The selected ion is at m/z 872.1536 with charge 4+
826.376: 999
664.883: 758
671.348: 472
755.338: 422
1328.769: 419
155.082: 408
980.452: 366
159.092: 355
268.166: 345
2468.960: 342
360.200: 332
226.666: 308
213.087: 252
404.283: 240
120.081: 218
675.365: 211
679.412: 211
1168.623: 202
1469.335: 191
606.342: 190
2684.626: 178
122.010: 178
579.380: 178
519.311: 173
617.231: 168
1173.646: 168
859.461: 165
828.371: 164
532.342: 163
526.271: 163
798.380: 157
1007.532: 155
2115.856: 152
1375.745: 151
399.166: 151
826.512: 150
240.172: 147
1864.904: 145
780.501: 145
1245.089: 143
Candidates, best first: {"[+304.2071]-VDSC[+45.9877]APGLC[+45.9877]PDWESWDPQK[+304.2071]PVDNAR": "fairly confident"}
Modified residues: a TMTpro tag on the N-terminus, methylthio (MMTS) blocking on C4, methylthio (MMTS) blocking on C9 and a TMTpro tag on K19; Mass error: -9.1 ppm; Intensity explained: 59%; Bonds covered: 9 of 24; From protein: Filamin-B (FLNB, O75369); Taxon: Homo sapiens; Precursor neutral mass: 3484.585 Da; Peptide ends: one end was not made by the enzyme
Ions assigned: int(PG) at 155.082 | immonium W at 159.092 | int(PD) at 213.087 | int(PGL) at 268.166 | y3 at 360.200 | int(PDW) at 399.166 | b1 at 404.283 | b2 at 519.311 | b3 at 606.342 | y9^2 at 664.883 | y6 at 671.348 | b4 at 755.338 | a5 at 798.380 | b5 at 826.376 | b7 at 980.452 | y18-17^2 at 1245.089 | y9 at 1328.769

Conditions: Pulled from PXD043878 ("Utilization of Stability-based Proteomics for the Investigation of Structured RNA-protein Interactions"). The sample derives from Homo sapiens. Sample conditions: strain: LNCaP; material: nuclear lysate. The digesting enzyme was trypsin. Acquired on Orbitrap Exploris 480 with HCD.